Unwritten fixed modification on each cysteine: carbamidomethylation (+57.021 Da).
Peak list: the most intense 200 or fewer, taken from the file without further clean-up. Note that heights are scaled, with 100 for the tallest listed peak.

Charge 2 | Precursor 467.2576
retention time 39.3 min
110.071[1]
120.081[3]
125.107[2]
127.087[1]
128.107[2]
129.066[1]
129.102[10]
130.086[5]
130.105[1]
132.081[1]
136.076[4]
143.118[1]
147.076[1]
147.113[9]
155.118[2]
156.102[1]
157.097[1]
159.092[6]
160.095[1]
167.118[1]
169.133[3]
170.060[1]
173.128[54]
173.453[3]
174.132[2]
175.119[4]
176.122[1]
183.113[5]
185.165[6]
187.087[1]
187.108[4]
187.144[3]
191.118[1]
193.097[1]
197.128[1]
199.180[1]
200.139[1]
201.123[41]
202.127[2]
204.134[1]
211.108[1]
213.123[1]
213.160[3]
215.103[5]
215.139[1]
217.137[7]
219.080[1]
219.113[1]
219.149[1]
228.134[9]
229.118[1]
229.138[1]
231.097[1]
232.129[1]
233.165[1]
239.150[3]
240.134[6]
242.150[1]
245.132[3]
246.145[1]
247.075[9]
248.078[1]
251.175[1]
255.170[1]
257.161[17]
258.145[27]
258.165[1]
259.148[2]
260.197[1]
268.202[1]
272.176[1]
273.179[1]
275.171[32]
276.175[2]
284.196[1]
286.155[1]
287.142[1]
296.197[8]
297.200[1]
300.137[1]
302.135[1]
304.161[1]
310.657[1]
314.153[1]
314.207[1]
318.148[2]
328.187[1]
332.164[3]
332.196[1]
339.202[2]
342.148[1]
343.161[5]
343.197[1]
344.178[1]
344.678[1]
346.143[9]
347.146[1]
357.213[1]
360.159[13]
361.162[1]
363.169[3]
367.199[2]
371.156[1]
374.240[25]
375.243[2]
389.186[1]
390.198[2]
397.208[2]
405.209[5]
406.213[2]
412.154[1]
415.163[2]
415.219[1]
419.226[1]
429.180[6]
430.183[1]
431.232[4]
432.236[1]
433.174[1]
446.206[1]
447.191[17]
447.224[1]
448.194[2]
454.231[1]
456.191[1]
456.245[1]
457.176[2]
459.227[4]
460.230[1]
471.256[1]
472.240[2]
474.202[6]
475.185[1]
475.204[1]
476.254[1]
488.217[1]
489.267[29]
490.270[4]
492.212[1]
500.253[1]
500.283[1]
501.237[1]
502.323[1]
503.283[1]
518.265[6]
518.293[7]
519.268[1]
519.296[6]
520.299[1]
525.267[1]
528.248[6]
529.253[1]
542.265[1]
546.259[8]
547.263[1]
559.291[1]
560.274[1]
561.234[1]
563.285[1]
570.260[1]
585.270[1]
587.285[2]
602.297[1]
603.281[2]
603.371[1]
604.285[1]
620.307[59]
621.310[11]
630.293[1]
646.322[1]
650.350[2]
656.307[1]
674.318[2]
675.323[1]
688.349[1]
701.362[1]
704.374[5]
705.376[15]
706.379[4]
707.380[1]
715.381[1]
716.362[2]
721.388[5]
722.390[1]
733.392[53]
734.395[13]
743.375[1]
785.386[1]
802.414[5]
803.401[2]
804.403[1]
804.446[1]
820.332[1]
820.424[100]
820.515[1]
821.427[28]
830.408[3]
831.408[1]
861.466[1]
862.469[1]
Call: ISIMDVQK
Reliability: 99%
Next best: none in contention
Mods: none
Chemical formula: C40H72N10O13S
Precursor mass error: +0.6 ppm
Protein: Methyl-accepting chemotaxis protein (SMUL_2132, A0AA86AM73)
Residues: 324-331
Assignments: 129.102 y1-H2O, 130.086 y1-NH3, 130.105 y1-H2O M+1, 147.113 y1, 173.128 a2, 174.132 a2 M+1, 183.113 b2-H2O, 187.108 internal DV-CO, 201.123 b2, 202.127 b2 M+1, 215.103 internal DV, 217.137 internal IM-CO, 219.080 internal MD-CO, 245.132 internal IM, 247.075 internal MD, 248.078 internal MD M+1, 257.161 y2-H2O, 258.145 y2-NH3, 258.165 y2-H2O M+1, 259.148 y2-NH3 M+1, 275.171 y2, 276.175 y2 M+1, 296.197 b3-H2O, 297.200 b3-H2O M+1, 310.657 y5^2, 314.153 internal SIM-H2O, 314.207 b3, 332.164 internal SIM, 343.161 internal DVQ, 346.143 internal MDV, 347.146 internal MDV M+1, 357.213 y3-NH3, 360.159 internal IMD, 361.162 internal IMD M+1, 367.199 y6^2, 374.240 y3, 375.243 y3 M+1, 447.191 internal SIMD, 448.194 internal SIMD M+1, 459.227 internal IMDV, 460.230 internal IMDV M+1, 471.256 y4-H2O, 472.240 y4-NH3, 474.202 internal MDVQ, 475.204 internal MDVQ M+1, 489.267 y4, 490.270 y4 M+1, 542.265 b5-H2O, 560.274 b5, 602.297 y5-H2O, 603.281 y5-NH3, 604.285 y5-NH3 M+1, 620.307 y5, 621.310 y5 M+1, 715.381 y6-H2O, 716.362 y6-NH3, 733.392 y6, 734.395 y6 M+1, 802.414 y7-H2O, 803.401 y7-NH3, 804.403 y7-NH3 M+1, 820.424 y7, 821.427 y7 M+1
Probable second peptide in the scan: AGVWLTER, 2+, precursor 466.25. Ions: 129.066 b2, 175.119 y1, 228.134 b3, 304.161 y2, 405.209 y3, 518.293 y4, 704.374 y5

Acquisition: The study's record names Sulfurospirillum multivorans and Sulfurospirillum cavolei NBRC 109482. Experimental condition: material: cells; extract: crude extract, short SDS gel cleanup. Peptides were generated by digestion with trypsin. Instrument used: Orbitrap Fusion. Fragmentation used: HCD.